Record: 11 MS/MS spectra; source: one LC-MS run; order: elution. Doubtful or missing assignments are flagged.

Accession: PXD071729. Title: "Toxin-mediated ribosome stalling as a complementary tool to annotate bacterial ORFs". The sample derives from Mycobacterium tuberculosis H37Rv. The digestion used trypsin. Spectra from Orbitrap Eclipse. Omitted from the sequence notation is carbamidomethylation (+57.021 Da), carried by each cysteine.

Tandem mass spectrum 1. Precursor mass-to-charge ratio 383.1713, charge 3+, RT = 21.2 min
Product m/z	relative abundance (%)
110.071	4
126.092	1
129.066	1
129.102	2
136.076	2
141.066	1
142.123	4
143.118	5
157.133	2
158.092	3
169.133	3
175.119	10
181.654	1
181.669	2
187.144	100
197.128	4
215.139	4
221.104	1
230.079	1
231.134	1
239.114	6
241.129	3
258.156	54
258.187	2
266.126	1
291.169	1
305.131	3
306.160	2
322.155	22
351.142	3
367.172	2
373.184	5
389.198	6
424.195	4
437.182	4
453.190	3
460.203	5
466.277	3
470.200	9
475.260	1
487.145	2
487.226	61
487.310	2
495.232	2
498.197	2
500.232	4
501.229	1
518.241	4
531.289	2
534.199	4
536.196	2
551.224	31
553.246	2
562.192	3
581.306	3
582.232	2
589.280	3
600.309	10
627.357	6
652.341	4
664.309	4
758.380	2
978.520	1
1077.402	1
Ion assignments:
- 258.156: y2-64
- 322.155: y2
- 175.119: y1
- 389.198: y3-64
- 239.114: b2
- 110.071: H immonium
- 518.241: y4-64
- 424.195: b4
- 589.280: y5-64
- 453.190: y3
- 305.131: y2-17
- 158.092: y1-17
- 367.172: b3
- 495.232: b5
- 221.104: b2-18
Candidates, best first: {"THQGAAEMM[+15.9949]R": "75%", "THQGAAEM[+15.9949]MR": "15%"}
The peaks do not settle the modification site.

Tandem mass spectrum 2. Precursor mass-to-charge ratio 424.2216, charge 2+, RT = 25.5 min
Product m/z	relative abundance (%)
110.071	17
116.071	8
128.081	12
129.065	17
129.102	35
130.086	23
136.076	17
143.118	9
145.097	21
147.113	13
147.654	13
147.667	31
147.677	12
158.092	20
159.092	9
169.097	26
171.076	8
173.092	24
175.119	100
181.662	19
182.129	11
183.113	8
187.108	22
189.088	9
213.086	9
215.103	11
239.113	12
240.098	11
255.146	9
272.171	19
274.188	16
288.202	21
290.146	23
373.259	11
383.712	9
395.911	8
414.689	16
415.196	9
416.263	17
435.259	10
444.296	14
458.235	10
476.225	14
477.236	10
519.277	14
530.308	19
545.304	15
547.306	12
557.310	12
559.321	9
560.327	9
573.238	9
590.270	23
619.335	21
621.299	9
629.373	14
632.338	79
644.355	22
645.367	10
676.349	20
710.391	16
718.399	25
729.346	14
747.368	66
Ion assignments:
- 175.119: y1
- 632.338: y5
- 747.368: y6
- 187.108: a2
- 288.202: y2
- 158.092: y1-17
- 416.263: y3
- 545.304: y4
- 729.346: y6-18
- 215.103: b2
Candidates, best first: {"VDSEQIR as its M+1 isotope": "99%"}

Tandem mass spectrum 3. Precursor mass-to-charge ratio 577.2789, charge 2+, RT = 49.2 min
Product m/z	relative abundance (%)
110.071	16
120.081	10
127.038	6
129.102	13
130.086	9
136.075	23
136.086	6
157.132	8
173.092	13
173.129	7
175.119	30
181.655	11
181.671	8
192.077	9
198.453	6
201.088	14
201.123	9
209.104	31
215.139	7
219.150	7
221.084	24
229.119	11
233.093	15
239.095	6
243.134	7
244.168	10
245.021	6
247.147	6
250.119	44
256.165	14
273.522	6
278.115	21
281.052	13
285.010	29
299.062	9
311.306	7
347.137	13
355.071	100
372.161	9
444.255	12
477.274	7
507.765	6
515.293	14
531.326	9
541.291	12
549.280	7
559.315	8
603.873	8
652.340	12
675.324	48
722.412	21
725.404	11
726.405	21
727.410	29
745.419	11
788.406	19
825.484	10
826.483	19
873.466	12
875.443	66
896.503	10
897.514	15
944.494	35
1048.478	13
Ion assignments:
- 875.443: y8
- 675.324: y6
- 250.119: a2
- 175.119: y1
- 136.075: Y immonium
- 278.115: b2
- 788.406: y7
- 515.293: y5
- 347.137: b3-18
- 444.255: y4
Candidates, best first: {"NYSICAPATR as its M+1 isotope": "99%"}

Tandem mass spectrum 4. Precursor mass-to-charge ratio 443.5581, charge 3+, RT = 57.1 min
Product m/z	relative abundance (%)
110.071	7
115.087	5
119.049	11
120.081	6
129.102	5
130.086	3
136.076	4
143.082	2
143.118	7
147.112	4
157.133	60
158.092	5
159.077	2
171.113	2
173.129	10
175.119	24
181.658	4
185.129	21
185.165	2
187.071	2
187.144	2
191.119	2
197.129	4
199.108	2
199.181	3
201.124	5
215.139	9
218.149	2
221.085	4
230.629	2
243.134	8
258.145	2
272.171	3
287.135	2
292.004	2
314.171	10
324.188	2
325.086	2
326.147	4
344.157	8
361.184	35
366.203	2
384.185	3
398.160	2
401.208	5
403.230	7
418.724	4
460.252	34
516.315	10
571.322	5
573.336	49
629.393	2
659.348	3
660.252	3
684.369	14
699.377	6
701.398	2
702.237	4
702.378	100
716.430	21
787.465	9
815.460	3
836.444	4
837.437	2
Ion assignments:
- 361.184: b4
- 175.119: y1
- 110.071: H immonium
- 699.377: y6
- 120.081: F immonium
- 401.208: y3
- 571.322: y5
- 115.087: a2
- 158.092: y1-17
- 418.724: y7^2
- 836.444: y7
- 384.185: y3-17
- 143.082: b2
- 287.135: y2-17
Candidates, best first: {"AAAFMHQGLPER as its M+1 isotope": "99%"}

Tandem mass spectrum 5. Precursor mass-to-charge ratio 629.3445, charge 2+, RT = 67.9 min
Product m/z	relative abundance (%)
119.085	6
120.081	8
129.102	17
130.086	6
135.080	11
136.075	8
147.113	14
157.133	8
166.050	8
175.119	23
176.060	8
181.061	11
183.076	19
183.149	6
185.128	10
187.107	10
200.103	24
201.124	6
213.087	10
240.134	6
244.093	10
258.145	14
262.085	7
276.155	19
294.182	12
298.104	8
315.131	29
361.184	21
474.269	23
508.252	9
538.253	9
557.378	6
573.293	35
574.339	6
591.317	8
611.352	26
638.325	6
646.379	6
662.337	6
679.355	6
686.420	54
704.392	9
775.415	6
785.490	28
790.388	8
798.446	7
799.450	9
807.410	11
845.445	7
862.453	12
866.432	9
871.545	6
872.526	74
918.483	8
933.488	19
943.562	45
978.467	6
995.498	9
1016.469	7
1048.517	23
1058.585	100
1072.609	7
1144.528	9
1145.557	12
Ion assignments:
- 1058.585: y10
- 872.526: y8
- 686.420: y6
- 943.562: y9
- 315.131: b3
- 785.490: y7
- 200.103: b2
- 175.119: y1
- 474.269: y4
- 361.184: y3
- 183.076: b2-17
- 258.145: internal ASV
- 187.107: internal SV
- 244.093: internal QD
- 298.104: b3-17
- 240.134: internal ASV-18
Candidates, best first: {"AQDASVLVIGER": "99%"}

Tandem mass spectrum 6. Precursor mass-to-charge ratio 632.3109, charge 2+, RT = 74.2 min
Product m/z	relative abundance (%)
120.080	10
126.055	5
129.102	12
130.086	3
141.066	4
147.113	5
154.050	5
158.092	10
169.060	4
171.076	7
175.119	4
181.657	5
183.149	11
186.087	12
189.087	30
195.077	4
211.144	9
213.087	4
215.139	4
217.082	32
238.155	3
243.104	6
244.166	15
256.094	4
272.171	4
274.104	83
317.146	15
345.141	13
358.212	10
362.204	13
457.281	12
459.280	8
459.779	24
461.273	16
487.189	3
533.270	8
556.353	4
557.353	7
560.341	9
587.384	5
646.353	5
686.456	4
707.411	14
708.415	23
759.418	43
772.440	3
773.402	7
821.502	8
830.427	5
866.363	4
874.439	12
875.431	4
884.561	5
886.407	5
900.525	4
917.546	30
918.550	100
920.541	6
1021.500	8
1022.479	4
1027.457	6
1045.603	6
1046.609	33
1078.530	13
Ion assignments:
- 759.418: y7
- 1078.530: y10
- 874.439: y8
- 186.087: b2
- 120.080: F immonium
- 158.092: a2
- 1021.500: y9
- 243.104: b3
- 169.060: b2-17
- 487.189: b5-18
Candidates, best first: {"NAGFDPARPTAF": "70%"}

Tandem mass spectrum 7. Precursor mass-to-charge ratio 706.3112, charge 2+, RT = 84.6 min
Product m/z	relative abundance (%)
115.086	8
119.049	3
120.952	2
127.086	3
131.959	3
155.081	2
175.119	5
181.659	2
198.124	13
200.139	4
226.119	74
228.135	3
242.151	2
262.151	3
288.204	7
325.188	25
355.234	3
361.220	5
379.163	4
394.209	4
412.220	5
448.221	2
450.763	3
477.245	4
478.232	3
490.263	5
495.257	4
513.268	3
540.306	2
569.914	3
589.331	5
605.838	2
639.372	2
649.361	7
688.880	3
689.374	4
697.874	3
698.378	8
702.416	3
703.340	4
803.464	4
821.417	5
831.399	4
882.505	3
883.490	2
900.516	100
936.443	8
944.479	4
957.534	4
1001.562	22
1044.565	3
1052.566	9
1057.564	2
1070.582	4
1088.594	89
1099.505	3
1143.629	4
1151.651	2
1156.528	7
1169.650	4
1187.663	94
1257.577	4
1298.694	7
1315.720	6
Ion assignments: nothing assigned
Candidates, best first: none found

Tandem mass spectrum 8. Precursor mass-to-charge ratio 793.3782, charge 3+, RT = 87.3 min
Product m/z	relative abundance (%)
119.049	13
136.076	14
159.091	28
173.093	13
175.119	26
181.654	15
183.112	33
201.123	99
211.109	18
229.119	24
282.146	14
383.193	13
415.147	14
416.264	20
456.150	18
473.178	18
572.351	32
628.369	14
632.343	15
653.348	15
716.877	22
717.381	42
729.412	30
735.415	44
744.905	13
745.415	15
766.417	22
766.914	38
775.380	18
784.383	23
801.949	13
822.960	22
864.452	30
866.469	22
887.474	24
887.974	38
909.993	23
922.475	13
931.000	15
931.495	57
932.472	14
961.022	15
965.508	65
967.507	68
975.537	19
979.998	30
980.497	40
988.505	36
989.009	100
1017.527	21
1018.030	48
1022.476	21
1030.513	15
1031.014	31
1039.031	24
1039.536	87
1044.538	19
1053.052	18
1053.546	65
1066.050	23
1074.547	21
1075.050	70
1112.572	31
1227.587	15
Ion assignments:
- 965.508: y9
- 735.415: y7
- 572.351: y6
- 1112.572: y10
- 864.452: y8
- 159.091: W immonium
- 175.119: y1
- 1022.476: b18-18^2
- 416.264: y4
- 1227.587: y11
- 136.076: Y immonium
Candidates, best first: {"GMHPWGKWGNDFTEYGVVAAR": "90%"}

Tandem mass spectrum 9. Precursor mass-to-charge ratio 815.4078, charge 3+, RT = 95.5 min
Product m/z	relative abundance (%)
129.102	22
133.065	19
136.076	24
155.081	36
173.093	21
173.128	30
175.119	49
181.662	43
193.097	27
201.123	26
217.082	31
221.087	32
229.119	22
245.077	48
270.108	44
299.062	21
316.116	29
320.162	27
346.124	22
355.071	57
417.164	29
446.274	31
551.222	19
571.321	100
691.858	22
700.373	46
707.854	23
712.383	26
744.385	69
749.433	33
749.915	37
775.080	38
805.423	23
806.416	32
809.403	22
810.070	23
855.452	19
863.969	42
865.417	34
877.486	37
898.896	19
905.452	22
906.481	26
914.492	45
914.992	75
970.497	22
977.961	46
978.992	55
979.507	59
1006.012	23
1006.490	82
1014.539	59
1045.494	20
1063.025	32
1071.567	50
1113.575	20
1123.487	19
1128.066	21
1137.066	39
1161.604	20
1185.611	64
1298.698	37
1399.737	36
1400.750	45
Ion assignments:
- 914.992: y16^2 13C
- 1185.611: y10
- 1014.539: y8
- 978.992: y17^2
- 1071.567: y9
- 175.119: y1
- 700.373: y12^2
- 1400.750: y12 13C
- 914.492: y16^2
- 270.108: b3-18
- 863.969: y15^2
- 1298.698: y11
- 877.486: y7
- 749.915: y13^2
- 1399.737: y12
- 155.081: b2-18
- 749.433: y6
- 446.274: y4
- 316.116: internal DEA
- 417.164: b4
- 805.423: y14-18^2
- 1006.012: y18-17^2
- 809.403: precursor-18^3
- 970.497: y17-17^2
- 346.124: internal TDE
- 691.858: y12-17^2
- 1128.066: y20-17^2
- 173.093: b2
- 855.452: y15-17^2
Candidates, best first: {"ATDEAETVEVTINGHQW[+3.9949]LTGLR": "85%"}

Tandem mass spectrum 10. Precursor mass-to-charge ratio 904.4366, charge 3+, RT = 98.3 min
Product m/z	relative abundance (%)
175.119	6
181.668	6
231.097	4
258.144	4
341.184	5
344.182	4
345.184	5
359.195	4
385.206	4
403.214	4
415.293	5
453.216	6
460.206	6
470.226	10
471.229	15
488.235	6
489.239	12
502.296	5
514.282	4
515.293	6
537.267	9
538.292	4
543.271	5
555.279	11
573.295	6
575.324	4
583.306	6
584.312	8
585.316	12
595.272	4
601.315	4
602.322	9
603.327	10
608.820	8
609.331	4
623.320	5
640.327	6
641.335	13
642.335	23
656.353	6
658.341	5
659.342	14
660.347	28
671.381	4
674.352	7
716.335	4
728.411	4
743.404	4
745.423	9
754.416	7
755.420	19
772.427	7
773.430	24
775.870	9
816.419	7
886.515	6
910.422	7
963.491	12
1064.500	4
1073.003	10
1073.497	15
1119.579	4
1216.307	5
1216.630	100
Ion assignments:
- 1073.497: y20^2 13C
- 1073.003: y20^2
- 775.870: y14^2
- 910.422: y17^2
- 453.216: b4
- 175.119: y1
- 743.404: y7
- 1064.500: y20-17^2
Candidates, best first: {"FFTGLPLDGPDPECVQGHSEPALAR as its M+1 isotope": "70%"}

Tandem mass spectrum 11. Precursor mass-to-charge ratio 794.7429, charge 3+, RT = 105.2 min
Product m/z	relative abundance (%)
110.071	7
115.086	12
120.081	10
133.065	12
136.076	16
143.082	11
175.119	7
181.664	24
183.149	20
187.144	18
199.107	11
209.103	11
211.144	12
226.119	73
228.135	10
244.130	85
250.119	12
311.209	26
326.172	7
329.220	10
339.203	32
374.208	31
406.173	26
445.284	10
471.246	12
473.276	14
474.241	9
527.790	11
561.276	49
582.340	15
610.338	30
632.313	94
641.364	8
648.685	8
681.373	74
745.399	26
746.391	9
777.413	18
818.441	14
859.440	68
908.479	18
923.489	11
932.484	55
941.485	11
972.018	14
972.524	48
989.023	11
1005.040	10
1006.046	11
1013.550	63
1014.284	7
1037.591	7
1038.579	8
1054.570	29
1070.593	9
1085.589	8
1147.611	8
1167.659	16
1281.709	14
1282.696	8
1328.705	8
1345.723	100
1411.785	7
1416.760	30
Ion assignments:
- 932.484: y18^2
- 1054.570: y10
- 406.173: b3
- 136.076: Y immonium
- 818.441: y8
- 250.119: a2
- 989.023: y19^2
- 923.489: y18-18^2
- 527.790: y10^2
- 175.119: y1
- 110.071: H immonium
Candidates, best first: {"NYQLPAIQDVADHVGDSLALSR": "60%"}